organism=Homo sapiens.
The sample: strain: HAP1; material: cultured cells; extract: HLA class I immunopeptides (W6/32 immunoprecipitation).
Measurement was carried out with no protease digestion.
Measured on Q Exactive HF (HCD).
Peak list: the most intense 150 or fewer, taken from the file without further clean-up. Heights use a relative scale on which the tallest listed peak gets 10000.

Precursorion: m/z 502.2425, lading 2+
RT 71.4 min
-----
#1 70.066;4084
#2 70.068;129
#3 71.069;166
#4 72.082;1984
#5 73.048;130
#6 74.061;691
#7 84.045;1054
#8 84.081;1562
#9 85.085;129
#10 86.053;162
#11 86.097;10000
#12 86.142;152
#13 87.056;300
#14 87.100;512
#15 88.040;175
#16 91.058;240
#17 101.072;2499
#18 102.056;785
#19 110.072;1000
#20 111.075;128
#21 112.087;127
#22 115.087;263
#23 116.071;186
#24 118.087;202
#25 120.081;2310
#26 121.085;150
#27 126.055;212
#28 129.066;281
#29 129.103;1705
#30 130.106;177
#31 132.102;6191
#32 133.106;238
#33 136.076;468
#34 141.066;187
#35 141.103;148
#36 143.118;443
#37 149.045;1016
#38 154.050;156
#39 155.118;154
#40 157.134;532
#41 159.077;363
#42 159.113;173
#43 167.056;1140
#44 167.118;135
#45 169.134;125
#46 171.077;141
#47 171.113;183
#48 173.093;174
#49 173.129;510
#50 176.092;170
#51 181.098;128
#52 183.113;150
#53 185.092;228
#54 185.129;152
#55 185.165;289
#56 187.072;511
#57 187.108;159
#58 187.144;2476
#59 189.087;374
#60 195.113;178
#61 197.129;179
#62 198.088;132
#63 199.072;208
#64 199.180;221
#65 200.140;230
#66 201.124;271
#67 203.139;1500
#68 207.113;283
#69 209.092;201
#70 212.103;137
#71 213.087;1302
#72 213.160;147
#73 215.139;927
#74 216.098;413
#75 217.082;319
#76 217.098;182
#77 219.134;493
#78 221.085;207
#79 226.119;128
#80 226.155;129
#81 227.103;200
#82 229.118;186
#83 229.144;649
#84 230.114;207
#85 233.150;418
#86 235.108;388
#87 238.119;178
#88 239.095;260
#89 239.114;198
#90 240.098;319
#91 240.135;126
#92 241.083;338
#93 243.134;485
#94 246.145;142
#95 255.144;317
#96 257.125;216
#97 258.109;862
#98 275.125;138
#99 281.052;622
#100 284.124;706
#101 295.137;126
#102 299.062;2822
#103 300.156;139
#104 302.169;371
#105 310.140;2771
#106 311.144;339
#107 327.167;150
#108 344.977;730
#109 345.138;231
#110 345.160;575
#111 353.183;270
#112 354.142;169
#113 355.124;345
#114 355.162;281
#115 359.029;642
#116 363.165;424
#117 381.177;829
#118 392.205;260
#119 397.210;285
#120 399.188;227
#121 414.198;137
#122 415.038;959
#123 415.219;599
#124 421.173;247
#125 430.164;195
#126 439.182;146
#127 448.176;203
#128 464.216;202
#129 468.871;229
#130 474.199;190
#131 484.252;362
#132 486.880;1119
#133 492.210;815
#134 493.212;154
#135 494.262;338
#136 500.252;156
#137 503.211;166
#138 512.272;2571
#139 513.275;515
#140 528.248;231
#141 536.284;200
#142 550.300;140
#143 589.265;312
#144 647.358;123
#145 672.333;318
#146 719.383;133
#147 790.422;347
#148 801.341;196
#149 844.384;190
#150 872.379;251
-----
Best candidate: FSQEPPDAL
Estimated probability: 0.99
Modifications: none
Chemical formula: C45H66N10O16
Intensity explained: 56%
Cleavages seen: 6 of 8
Taxon: Homo sapiens
Order not shown by the fragments: F1-S2, P6-D7
Explained peaks: 86.097 -> imm. L/I; 132.102 -> y1; 70.066 -> imm. P; 310.140 -> PPD internal; 512.272 -> y5; 101.072 -> imm. Q; 120.081 -> imm. F; 203.139 -> y2; 213.087 -> PD internal; 84.045 -> imm. E-H2O; 258.109 -> QE internal; 381.177 -> PPDA internal; 492.210 -> b4; 102.056 -> imm. E; 284.124 -> PDA internal; 415.219 -> y4; 345.160 -> b3-H2O; 513.275 -> y5 M+1; 87.100 -> imm. L/I M+1; 187.072 -> DA internal; 363.165 -> b3; 216.098 -> SQ internal; 235.108 -> b2; 159.077 -> DA-CO internal; 311.144 -> PPD internal M+1; 494.262 -> y5-H2O; 240.098 -> QE-H2O internal; 589.265 -> b5; 397.210 -> y4-H2O; 207.113 -> a2; 355.162 -> QEP internal; 872.379 -> b8; 133.106 -> y1 M+1; 185.092 -> PD-CO internal; 230.114 -> QE-CO internal; 464.216 -> a4; 209.092 -> EP-H2O internal; 227.103 -> EP internal; 801.341 -> b7; 474.199 -> b4-H2O; 844.384 -> a8; 217.098 -> b2-H2O; 195.113 -> PP internal; 88.040 -> imm. D; 71.069 -> imm. P M+1; 493.212 -> b4 M+1; 185.129 -> y2-H2O; 121.085 -> imm. F M+1; 439.182 -> EPPD internal; 300.156 -> y3-H2O; 167.118 -> PP-CO internal; 198.088 -> SQ-H2O internal